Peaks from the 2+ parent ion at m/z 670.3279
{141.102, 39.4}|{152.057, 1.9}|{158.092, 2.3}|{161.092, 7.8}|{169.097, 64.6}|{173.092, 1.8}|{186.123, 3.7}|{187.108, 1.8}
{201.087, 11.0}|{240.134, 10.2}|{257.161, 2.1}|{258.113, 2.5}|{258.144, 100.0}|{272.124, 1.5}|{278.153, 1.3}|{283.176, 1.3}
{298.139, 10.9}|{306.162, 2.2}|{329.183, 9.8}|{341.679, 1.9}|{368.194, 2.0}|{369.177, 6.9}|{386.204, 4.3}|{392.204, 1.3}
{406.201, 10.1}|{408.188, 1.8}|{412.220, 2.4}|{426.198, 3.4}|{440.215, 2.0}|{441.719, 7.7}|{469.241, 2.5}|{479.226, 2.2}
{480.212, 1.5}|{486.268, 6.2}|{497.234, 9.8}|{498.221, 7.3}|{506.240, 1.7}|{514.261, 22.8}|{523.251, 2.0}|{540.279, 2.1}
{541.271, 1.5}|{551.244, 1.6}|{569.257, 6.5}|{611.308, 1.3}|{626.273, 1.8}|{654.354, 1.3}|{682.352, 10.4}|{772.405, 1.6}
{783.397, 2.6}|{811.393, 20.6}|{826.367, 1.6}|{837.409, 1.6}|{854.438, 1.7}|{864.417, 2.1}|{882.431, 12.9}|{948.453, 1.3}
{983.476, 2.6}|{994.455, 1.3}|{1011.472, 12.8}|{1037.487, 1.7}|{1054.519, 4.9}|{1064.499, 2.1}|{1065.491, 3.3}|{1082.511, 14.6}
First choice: K(+57.02)AEGAPAEAEAPAA (confidence 0.70); (+57.02)-KAEGAPAEAEAPAA (confidence 0.20)
Protein match: Large ribosomal subunit protein uL10 (rplJ, Q1LI18)
Labelled peaks under the best match:
141.102,internal AP-28
161.092,y2
169.097,internal AP
173.092,internal AE-28
201.087,internal AE
240.134,b2-17
257.161,b2
258.144,y3
272.124,internal AEA
298.139,internal PAE
329.183,y4
341.679,b7(2+)
368.194,b3-18
369.177,b3-17
386.204,b3
406.201,b8(2+)
426.198,b4-17
440.215,y5-18
441.719,b9(2+)
486.268,a5
497.234,b5-17
498.221,internal PAEAE
506.240,b10(2+)
514.261,b5
569.257,internal PAEAEA
611.308,b6
654.354,a7
682.352,b7
783.397,a8
811.393,b8
854.438,a9
864.417,b9-18
882.431,b9
983.476,a10
994.455,b10-17
1011.472,b10
1054.519,a11
1064.499,b11-18
1065.491,b11-17
1082.511,b11

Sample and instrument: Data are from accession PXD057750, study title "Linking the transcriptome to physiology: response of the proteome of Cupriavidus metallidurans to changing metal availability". Species sampled: Cupriavidus metallidurans CH34. Experimental condition: medium: Tris-buffered mineral salt medium with sodium gluconate. Digestion of the proteins employed trypsin. For these measurements the instrument was Orbitrap Exploris 480 and fragmentation was done by HCD.